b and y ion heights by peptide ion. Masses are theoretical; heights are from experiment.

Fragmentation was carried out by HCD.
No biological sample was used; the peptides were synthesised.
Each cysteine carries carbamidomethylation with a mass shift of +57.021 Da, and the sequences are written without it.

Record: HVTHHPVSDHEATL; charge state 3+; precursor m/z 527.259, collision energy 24
- 233.150(62) y2
- 237.135(47) b2
- 306.654(77) b5^2+
- 484.738(100) y9^2+
- 638.794(46) b11^2+
- 672.321(85) y12^2+
- 674.313(86) b12^2+
- 721.855(38) y13^2+
- 968.468(47) y9

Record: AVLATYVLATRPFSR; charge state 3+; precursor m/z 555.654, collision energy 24
- 171.113(27) b2
- 175.119(1) y1
- 284.197(14) b3
- 331.690(1) y5^2+
- 355.234(5) b4
- 382.214(1) y6^2+
- 417.733(3) y7^2+
- 456.282(1) b5
- 474.275(3) y8^2+
- 506.272(2) y4
- 523.809(7) y9^2+
- 605.341(17) y10^2+
- 619.345(1) b6
- 655.864(48) y11^2+
- 691.383(62) y12^2+
- 718.413(1) b7
- 747.925(100) y13^2+
- 797.459(1) y14^2+
- 831.497(1) b8

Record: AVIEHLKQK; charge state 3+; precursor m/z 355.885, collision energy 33
- 147.113(57) y1
- 171.113(60) b2
- 275.171(71) y2
- 327.208(94) y5^2+
- 391.730(36) y6^2+
- 403.266(100) y3
- 448.272(42) y7^2+
- 516.350(58) y4
- 653.409(98) y5
- 782.452(73) y6

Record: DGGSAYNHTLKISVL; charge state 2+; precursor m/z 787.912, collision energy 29
- 132.102(9) y1
- 173.056(16) b2
- 230.077(29) b3
- 231.170(38) y2
- 317.109(32) b4
- 318.202(15) y3
- 388.146(30) b5
- 431.286(11) y4
- 512.811(5) y9^2+
- 551.210(13) b6
- 559.381(30) y5
- 572.773(25) b11^2+
- 594.343(18) y10^2+
- 629.315(100) b12^2+
- 665.253(5) b7
- 672.465(9) y6
- 672.831(96) b13^2+
- 701.888(8) y13^2+
- 722.365(63) b14^2+
- 730.399(27) y14^2+
- 773.513(16) y7
- 802.311(28) b8
- 903.359(33) b9
- 910.572(20) y8
- 1016.443(96) b10
- 1024.615(18) y9
- 1144.538(42) b11
- 1187.678(12) y10
- 1257.622(24) b12
- 1344.654(12) b13

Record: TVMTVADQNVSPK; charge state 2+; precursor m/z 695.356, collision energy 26
- 147.113(2) y1
- 201.123(49) b2
- 244.166(17) y2
- 331.198(30) y3
- 332.164(14) b3
- 429.719(1) y8^2+
- 430.266(3) y4
- 433.212(15) b4
- 479.254(5) y9^2+
- 529.777(3) y10^2+
- 532.280(5) b5
- 544.309(5) y5
- 595.298(22) y11^2+
- 603.317(2) b6
- 644.832(1) y12^2+
- 672.367(11) y6
- 718.344(1) b7
- 787.394(31) y7
- 846.403(1) b8
- 858.432(100) y8
- 957.500(42) y9
- 960.445(1) b9
- 1058.548(47) y10
- 1146.546(2) b11
- 1189.588(48) y11
- 1288.657(1) y12

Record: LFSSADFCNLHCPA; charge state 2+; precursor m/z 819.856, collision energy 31
- 187.108(68) y2
- 261.160(100) b2
- 347.138(50) y3
- 348.192(27) b3
- 484.197(64) y4
- 506.261(3) b5
- 509.715(4) y8^2+
- 597.281(12) y5
- 621.288(7) b6
- 646.263(2) y11^2+
- 689.779(3) y12^2+
- 711.324(19) y6
- 763.314(5) y13^2+
- 871.355(38) y7
- 1018.423(54) y8
- 1042.430(3) b9
- 1133.450(43) y9
- 1204.487(24) y10
- 1291.519(26) y11
- 1378.551(57) y12
- 1452.604(5) b12
- 1525.620(5) y13

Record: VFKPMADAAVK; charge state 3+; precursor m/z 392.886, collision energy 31
- 147.113(31) y1
- 246.181(10) y2
- 247.144(3) b2
- 317.218(11) y3
- 375.239(3) b3
- 388.255(20) y4
- 401.710(32) y8^2+
- 465.758(7) y9^2+
- 503.282(11) y5
- 574.320(26) y6
- 705.360(16) y7
- 802.413(100) y8